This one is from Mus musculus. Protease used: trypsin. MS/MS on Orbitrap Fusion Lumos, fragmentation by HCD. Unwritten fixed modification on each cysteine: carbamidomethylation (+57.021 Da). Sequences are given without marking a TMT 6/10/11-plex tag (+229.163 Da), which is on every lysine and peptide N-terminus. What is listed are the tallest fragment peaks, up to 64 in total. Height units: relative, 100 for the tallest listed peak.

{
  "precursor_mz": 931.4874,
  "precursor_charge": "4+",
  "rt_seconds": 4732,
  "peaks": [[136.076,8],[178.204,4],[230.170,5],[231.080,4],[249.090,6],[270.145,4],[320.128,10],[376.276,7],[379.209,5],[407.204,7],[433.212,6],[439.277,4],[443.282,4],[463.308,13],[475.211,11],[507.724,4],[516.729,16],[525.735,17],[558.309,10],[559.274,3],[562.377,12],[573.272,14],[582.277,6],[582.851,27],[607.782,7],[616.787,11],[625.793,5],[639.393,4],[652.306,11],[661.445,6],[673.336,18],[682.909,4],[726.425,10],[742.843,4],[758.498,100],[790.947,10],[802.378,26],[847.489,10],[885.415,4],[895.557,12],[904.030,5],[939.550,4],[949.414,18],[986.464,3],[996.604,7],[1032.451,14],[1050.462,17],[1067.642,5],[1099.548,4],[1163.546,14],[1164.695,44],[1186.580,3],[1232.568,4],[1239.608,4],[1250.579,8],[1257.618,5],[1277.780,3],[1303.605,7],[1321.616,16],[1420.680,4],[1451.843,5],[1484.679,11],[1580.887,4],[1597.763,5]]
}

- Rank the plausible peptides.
    GGVDDEM(ox)TLSAYITM(ox)ALLESSLPATHPVVSK (99%)

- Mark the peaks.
  758.498 (y5) | 1164.695 (y9) | 582.851 (y9(2+)) | 802.378 (b6) | 949.414 (b7) | 673.336 (b5) | 1050.462 (b8) | 1321.616 (b11) | 1163.546 (b9) | 1032.451 (b8-H2O) | 463.308 (y2) | 562.377 (y3) | 895.557 (y6) | 1484.679 (b12) | 847.489 (y14(2+)) | 558.309 (b4) | 790.947 (y13(2+)) | 726.425 (y12(2+)) | 320.128 (int TM(ox)A) | 136.076 (imm(Y)) | 1250.579 (b10) | 996.604 (y7) | 1303.605 (b11-H2O) | 407.204 (int PATH) | 376.276 (y1) | 433.212 (int ITM(ox)A) | 249.090 (int M(ox)T) | 661.445 (y4) | 904.030 (y15(2+)) | 1597.763 (b13) | 1451.843 (y12) | 230.170 (cleaved tag) | 1257.618 (b11-CH4SO) | 1067.642 (y8) | 639.393 (y10(2+)) | 443.282 (b3) | 1420.680 (b12-CH4SO) | 231.080 (int M(ox)T-H2O) | 270.145 (int PAT) | 439.277 (y6-H2O(2+)) | 885.415 (b7-CH4SO) | 1232.568 (b10-H2O) | 939.550 (y16(2+)) | 1099.548 (b9-CH4SO) | 1580.887 (y13) | 682.909 (y11(2+)) | 1277.780 (y10) | 986.464 (b8-CH4SO) | 1186.580 (b10-CH4SO)